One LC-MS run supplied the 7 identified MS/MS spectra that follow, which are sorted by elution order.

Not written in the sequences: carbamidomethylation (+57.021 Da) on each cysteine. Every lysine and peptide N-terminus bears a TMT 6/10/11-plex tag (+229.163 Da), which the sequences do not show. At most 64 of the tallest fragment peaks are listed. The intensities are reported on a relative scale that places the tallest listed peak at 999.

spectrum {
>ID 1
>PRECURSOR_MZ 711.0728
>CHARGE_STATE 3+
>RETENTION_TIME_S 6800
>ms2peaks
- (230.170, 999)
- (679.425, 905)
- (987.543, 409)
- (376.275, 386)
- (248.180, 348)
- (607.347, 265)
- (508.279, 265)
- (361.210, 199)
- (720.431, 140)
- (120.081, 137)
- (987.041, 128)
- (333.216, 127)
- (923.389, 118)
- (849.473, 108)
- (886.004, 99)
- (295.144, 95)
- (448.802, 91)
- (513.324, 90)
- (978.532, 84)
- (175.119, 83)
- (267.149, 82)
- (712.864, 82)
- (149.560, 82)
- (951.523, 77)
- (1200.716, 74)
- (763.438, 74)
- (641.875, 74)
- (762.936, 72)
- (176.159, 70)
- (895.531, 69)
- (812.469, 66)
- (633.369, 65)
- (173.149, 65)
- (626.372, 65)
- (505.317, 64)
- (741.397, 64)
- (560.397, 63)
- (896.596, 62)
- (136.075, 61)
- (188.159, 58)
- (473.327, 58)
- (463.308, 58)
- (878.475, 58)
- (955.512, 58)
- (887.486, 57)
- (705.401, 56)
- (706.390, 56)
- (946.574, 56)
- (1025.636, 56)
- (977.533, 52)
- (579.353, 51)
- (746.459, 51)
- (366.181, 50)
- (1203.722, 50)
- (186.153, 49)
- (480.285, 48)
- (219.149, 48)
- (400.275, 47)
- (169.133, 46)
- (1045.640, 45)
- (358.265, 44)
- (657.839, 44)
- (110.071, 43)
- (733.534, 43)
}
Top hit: TLIPCYEEYKK
Match probability: 0.90
Other candidates: n/a
Ions assigned:
m/z 376.275: y1
m/z 733.534: y2
m/z 896.596: y3
m/z 448.802: y3 2+
m/z 1025.636: y4
m/z 513.324: y4 2+
m/z 977.533: b6
m/z 878.475: b10 2+
m/z 358.265: y1-H2O
m/z 705.401: prec-NH3 3+
m/z 136.075: imm. Y
m/z 230.170: tag ion

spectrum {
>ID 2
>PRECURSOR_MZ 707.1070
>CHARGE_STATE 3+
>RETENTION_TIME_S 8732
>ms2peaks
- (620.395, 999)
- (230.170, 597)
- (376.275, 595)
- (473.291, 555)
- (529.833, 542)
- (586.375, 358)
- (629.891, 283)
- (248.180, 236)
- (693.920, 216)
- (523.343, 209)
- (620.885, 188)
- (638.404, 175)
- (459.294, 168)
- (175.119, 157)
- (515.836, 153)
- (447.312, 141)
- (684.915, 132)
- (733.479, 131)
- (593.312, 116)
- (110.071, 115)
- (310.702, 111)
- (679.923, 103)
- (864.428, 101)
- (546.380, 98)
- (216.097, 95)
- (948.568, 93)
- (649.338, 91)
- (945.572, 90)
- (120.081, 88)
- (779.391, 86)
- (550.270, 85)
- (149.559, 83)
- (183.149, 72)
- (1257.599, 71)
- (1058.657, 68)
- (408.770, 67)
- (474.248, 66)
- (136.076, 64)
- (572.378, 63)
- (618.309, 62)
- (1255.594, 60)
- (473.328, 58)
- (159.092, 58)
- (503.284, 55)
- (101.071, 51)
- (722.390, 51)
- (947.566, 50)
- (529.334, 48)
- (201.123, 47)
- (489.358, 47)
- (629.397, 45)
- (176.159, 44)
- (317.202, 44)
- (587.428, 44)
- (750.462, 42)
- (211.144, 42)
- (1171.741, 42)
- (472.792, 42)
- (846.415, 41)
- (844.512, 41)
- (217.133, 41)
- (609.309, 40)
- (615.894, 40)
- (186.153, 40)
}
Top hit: KTQELLSQLPFK
Match probability: 0.99
Other candidates: n/a
Ions assigned:
m/z 376.275: y1
m/z 523.343: y2
m/z 620.395: y3
m/z 310.702: y3 2+
m/z 733.479: y4
m/z 948.568: y6
m/z 587.428: b1
m/z 408.770: b3 2+
m/z 945.572: b4
m/z 473.291: b4 2+
m/z 1058.657: b5
m/z 529.833: b5 2+
m/z 1171.741: b6
m/z 586.375: b6 2+
m/z 629.891: b7 2+
m/z 693.920: b8 2+
m/z 750.462: b9 2+
m/z 844.512: y5-NH3
m/z 620.885: b7-H2O 2+
m/z 684.915: b8-H2O 2+
m/z 183.149: internal-LP-CO
m/z 201.123: internal-LS
m/z 211.144: internal-LP
m/z 216.097: internal-SQ
m/z 101.071: imm. Q
m/z 120.081: imm. F
m/z 230.170: tag ion

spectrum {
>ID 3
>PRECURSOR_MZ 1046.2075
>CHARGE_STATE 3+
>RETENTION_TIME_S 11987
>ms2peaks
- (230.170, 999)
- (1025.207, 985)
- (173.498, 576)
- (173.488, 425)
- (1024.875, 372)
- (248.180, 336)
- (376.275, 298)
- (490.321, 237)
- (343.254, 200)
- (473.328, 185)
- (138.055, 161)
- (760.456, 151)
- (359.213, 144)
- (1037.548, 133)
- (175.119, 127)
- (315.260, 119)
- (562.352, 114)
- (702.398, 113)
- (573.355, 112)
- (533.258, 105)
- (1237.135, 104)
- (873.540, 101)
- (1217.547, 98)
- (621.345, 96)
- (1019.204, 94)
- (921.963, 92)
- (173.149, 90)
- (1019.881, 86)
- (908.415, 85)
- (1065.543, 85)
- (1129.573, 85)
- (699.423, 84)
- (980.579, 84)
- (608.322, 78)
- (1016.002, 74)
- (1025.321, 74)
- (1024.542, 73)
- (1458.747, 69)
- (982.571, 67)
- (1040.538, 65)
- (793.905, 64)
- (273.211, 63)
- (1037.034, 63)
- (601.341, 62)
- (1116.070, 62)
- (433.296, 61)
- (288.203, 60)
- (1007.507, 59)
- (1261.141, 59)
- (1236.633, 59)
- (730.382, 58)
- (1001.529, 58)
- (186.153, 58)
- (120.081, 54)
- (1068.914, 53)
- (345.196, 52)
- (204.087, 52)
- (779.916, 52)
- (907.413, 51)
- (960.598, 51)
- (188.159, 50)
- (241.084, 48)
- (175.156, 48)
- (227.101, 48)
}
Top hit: ELEEISERLEEAGGATSVQIEM(ox)NK
Match probability: 0.90
Other candidates: n/a
Ions assigned:
m/z 376.275: y1
m/z 490.321: y2
m/z 359.213: b1
m/z 601.341: b3
m/z 730.382: b4
m/z 608.322: b8 2+
m/z 793.905: b11 2+
m/z 921.963: b15 2+
m/z 1016.002: b17 2+
m/z 1065.543: b18 2+
m/z 1129.573: b19 2+
m/z 702.398: y4-CH4SO
m/z 1007.507: b17-NH3 2+
m/z 573.355: a3
m/z 1024.875: prec-CH4SO 3+
m/z 1040.538: prec-NH3 3+
m/z 230.170: tag ion
m/z 1025.207: prec-CH4SO 3+ iso1

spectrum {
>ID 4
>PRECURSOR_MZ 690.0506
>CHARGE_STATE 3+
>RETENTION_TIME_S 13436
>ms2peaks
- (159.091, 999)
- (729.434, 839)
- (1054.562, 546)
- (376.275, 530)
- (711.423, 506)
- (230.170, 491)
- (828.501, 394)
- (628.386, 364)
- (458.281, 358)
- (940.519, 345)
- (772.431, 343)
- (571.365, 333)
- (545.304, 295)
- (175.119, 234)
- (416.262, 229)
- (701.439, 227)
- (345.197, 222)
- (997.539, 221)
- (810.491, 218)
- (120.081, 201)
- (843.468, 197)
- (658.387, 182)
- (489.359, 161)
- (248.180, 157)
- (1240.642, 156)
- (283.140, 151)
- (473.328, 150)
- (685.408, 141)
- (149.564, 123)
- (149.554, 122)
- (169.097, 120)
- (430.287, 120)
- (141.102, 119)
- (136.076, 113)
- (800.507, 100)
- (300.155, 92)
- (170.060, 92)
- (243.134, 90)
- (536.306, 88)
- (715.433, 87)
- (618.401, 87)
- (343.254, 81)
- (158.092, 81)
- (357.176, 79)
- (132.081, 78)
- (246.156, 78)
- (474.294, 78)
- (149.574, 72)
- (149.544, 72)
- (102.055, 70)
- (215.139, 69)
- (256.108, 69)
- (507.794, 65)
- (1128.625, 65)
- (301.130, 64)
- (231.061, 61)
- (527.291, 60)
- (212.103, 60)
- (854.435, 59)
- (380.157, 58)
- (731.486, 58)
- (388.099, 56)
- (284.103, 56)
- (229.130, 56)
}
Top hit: DLLGTVWGGPANLEAVAR
Match probability: 0.99
Other candidates: n/a
Ions assigned:
m/z 175.119: y1
m/z 246.156: y2
m/z 416.262: y4
m/z 545.304: y5
m/z 658.387: y6
m/z 772.431: y7
m/z 843.468: y8
m/z 940.519: y9
m/z 997.539: y10
m/z 1054.562: y11
m/z 1240.642: y12
m/z 345.197: b1
m/z 458.281: b2
m/z 571.365: b3
m/z 628.386: b4
m/z 729.434: b5
m/z 828.501: b6
m/z 1128.625: b9
m/z 158.092: y1-NH3
m/z 229.130: y2-NH3
m/z 527.291: y5-H2O
m/z 711.423: b5-H2O
m/z 810.491: b6-H2O
m/z 430.287: a2
m/z 701.439: a5
m/z 800.507: a6
m/z 141.102: internal-PA-CO
m/z 169.097: internal-PA
m/z 212.103: internal-GGP
m/z 215.139: internal-LE-CO
m/z 243.134: internal-LE
m/z 283.140: internal-PAN
m/z 300.155: internal-EAV
m/z 301.130: internal-WGG
m/z 357.176: internal-NLE
m/z 102.055: imm. E
m/z 159.091: imm. W
m/z 230.170: tag ion

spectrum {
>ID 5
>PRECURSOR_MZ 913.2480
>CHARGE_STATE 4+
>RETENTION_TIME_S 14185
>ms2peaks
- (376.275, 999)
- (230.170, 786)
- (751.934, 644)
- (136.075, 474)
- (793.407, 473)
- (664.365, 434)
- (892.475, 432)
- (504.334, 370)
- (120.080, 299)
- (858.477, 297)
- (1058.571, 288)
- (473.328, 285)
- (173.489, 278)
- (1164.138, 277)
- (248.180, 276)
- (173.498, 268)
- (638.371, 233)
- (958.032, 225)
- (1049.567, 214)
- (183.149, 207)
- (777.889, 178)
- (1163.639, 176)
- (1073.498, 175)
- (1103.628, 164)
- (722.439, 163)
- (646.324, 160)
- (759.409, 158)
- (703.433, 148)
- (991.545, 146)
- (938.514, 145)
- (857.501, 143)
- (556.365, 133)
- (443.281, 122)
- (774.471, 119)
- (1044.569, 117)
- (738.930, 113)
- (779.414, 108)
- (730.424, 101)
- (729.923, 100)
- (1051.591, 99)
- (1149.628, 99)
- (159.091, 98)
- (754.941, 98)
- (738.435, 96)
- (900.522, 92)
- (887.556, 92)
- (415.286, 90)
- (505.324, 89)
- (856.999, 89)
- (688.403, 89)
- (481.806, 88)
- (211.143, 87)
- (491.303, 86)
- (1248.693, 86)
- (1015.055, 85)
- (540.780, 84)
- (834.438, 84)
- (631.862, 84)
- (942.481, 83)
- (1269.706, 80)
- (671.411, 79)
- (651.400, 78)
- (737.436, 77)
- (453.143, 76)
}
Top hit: ETADLVWTKPLSDGGSPILGYVVECQK
Match probability: 0.99
Other candidates: n/a
Ions assigned:
m/z 376.275: y1
m/z 504.334: y2
m/z 664.365: y3
m/z 793.407: y4
m/z 892.475: y5
m/z 991.545: y6
m/z 646.324: b4
m/z 759.409: b5
m/z 858.477: b6
m/z 751.934: b9 2+
m/z 856.999: b11 2+
m/z 900.522: b12 2+
m/z 958.032: b13 2+
m/z 1015.055: b15 2+
m/z 1058.571: b16 2+
m/z 1163.639: b18 2+
m/z 1248.693: b20 2+
m/z 1049.567: b16-H2O 2+
m/z 183.149: internal-PL-CO
m/z 211.143: internal-PL
m/z 556.365: internal-TKP
m/z 136.075: imm. Y
m/z 159.091: imm. W
m/z 230.170: tag ion
m/z 857.501: b11 2+ iso1
m/z 1164.138: b18 2+ iso1

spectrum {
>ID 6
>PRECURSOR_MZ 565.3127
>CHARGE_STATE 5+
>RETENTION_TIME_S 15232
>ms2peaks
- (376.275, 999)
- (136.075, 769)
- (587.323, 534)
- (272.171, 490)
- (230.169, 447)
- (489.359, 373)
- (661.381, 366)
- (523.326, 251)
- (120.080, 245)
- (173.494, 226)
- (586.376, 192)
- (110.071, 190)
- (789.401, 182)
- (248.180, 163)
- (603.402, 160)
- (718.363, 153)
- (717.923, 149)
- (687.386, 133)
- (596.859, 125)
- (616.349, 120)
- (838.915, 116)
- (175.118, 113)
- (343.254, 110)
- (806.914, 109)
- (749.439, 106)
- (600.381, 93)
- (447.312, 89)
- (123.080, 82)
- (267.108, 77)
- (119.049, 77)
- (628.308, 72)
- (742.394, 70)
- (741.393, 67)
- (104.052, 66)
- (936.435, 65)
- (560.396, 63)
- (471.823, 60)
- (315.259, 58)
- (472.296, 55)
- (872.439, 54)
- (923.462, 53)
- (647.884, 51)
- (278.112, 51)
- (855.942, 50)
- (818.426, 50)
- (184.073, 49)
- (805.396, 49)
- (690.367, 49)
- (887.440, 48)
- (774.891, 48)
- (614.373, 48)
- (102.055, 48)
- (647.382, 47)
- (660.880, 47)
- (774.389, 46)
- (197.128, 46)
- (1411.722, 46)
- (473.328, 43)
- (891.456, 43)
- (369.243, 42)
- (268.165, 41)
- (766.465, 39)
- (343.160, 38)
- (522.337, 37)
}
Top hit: IEDMAM(ox)LTFLHEPAVLYNLK
Match probability: 0.99
Other candidates: n/a
Ions assigned:
m/z 376.275: y1
m/z 489.359: y2
m/z 603.402: y3
m/z 766.465: y4
m/z 343.254: b1
m/z 472.296: b2
m/z 587.323: b3
m/z 718.363: b4
m/z 789.401: b5
m/z 936.435: b6
m/z 774.389: b11 2+
m/z 838.915: b12 2+
m/z 887.440: b13 2+
m/z 586.376: y3-NH3
m/z 749.439: y4-NH3
m/z 872.439: b6-CH4SO
m/z 315.259: a1
m/z 690.367: a4
m/z 267.108: internal-HE
m/z 268.165: internal-PAV
m/z 278.112: internal-YN
m/z 102.055: imm. E
m/z 104.052: imm. M
m/z 110.071: imm. H
m/z 120.080: imm. F
m/z 136.075: imm. Y
m/z 230.169: tag ion
m/z 774.891: b11 2+ iso1

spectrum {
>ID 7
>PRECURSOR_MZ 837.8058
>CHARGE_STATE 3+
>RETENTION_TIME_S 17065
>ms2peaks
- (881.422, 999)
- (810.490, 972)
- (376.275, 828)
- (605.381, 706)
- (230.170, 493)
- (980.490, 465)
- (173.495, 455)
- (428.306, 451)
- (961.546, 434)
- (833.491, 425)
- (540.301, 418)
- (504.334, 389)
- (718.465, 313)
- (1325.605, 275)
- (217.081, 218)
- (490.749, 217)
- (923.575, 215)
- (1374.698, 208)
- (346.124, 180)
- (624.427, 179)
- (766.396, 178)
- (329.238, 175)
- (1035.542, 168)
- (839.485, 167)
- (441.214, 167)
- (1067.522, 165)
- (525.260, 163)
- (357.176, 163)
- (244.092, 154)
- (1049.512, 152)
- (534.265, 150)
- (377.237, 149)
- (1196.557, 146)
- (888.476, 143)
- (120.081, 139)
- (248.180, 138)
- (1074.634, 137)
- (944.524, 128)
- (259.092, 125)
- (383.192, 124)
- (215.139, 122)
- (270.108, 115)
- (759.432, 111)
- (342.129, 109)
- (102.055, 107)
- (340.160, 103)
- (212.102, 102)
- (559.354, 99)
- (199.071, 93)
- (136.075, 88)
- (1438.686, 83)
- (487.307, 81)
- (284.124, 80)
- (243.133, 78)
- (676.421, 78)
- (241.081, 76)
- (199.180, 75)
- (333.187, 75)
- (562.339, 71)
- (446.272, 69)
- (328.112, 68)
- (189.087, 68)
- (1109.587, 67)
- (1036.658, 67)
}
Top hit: VVPVADIITPNQFEAELLTGR
Match probability: 0.99
Other candidates: n/a
Ions assigned:
m/z 333.187: y3
m/z 446.272: y4
m/z 559.354: y5
m/z 759.432: y7
m/z 888.476: y8
m/z 1035.542: y9
m/z 1374.698: y12
m/z 329.238: b1
m/z 428.306: b2
m/z 624.427: b4
m/z 810.490: b6
m/z 923.575: b7
m/z 1036.658: b8
m/z 340.160: internal-PNQ
m/z 383.192: internal-PVAD
m/z 102.055: imm. E
m/z 120.081: imm. F
m/z 230.170: tag ion
Likely co-fragmented peptide: FYPEDVSEELIQDITQK/3 at m/z 838.11, with y1 376.275, y2 504.334, b2 540.301, y3 605.381, y4 718.465, b4 766.396, y5 833.491, b5 881.422, y6 961.546, b6 980.490, b7 1067.522, y7 1074.634, b8 1196.557, b9 1325.605, b10 1438.686

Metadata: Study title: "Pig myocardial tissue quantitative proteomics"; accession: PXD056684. This sample is of Sus scrofa domesticus origin. Sample details: strain: Large White; material: myocardial tissue. Proteolysis was carried out with trypsin. Recorded with HCD fragmentation (instrument: Orbitrap Fusion).